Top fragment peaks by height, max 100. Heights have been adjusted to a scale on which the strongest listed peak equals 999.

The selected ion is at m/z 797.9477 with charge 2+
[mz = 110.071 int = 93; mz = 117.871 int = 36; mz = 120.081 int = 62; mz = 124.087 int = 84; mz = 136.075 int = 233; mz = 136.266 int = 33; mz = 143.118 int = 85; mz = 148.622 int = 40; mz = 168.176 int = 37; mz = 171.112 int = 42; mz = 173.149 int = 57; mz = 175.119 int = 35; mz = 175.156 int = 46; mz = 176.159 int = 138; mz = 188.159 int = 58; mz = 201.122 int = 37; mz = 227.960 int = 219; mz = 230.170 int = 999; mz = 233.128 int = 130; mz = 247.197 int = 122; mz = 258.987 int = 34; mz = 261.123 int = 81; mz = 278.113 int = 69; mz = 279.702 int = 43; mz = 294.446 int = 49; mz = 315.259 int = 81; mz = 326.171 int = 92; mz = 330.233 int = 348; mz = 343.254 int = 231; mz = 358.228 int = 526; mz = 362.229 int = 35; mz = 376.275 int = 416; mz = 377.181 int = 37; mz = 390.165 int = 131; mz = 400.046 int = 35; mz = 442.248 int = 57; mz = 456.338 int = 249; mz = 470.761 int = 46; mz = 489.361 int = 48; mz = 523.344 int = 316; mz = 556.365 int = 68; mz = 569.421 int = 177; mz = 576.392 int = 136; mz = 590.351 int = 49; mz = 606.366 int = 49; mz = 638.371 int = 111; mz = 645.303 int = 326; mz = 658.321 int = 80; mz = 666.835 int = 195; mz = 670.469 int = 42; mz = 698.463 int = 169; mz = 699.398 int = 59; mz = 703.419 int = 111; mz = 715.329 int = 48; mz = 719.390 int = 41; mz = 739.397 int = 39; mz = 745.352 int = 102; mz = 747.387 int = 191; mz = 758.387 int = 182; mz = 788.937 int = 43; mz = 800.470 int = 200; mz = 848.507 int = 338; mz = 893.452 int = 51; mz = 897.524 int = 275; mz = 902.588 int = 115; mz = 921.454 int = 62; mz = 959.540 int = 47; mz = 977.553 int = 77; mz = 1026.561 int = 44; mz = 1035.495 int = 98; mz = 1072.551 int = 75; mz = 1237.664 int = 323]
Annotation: 376.275 = y1, 523.344 = y2, 638.371 = y3, 848.507 = y5, 977.553 = y6, 1237.664 = y8, 358.228 = b1, 747.387 = b4, 1072.551 = b7, 959.540 = y6-H2O, 330.233 = a1, 590.351 = a3, 719.390 = a4, 788.937 = parent-H2O^2, 326.171 = int PLD, 390.165 = int PYE, 715.329 = int PYEPLD, 120.081 = Imm-F, 136.075 = Imm-Y, 230.170 = intact tag
Call: (+229.16)-QPYEPLDFK(+229.16)
Assignment confidence: 99%
Modified residues: a TMT 6/10/11-plex tag on the N-terminus and a TMT 6/10/11-plex tag on K9
Error: +0.0 ppm
Explained intensity: 47%
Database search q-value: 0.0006
Source protein: Phosphoribosylformylglycinamidine synthase (Pfas, P35421)
Location: 367-375
Protein's organism: Drosophila melanogaster
Neutral mass: 1593.881 Da
Order not shown by the fragments: P2-Y3, P5-L6

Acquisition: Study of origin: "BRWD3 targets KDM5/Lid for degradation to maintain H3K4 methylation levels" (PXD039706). In terms of species, the sample is from Drosophila melanogaster. Experimental condition: material: embryos; time: 18-24 h after egg laying; extract: anti-HA immunoprecipitation; mixed conditions: BRWD3-HA IP and Oregon-R control IP, 3 replicates each. The protease used was trypsin. The mass spectrometer used was Orbitrap Fusion, with HCD as the fragmentation method.